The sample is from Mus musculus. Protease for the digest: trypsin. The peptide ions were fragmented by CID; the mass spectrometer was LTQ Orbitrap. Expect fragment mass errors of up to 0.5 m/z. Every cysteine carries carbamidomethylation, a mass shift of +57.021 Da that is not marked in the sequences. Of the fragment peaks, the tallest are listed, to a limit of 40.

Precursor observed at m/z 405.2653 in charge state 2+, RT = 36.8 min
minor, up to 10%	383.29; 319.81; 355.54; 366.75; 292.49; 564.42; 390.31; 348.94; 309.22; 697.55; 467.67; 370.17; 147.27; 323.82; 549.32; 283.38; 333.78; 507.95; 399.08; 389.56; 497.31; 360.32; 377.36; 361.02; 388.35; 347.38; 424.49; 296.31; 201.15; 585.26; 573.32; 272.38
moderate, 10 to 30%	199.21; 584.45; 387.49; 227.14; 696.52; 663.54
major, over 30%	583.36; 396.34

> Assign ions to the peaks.
147.27 -> y1 +K | 383.29 -> y3 +HV | 583.36 -> y5 +SI | 696.52 -> y6 +I | 227.14 -> b2 +LI | 564.42 -> b5 +SIH | 663.54 -> b6 +V | 296.31 -> b3-H2O | 199.21 -> a2 | 396.34 -> precursor-H2O^2 | 584.45 -> y5 13C | 697.55 -> y6 13C

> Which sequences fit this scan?
LISIHVK
Probability correct: 0.95

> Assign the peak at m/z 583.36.
m/z 583.36 = y5; the last 5 residues (SIHVK), charge 1+.

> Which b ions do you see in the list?
b2, b5 and b6.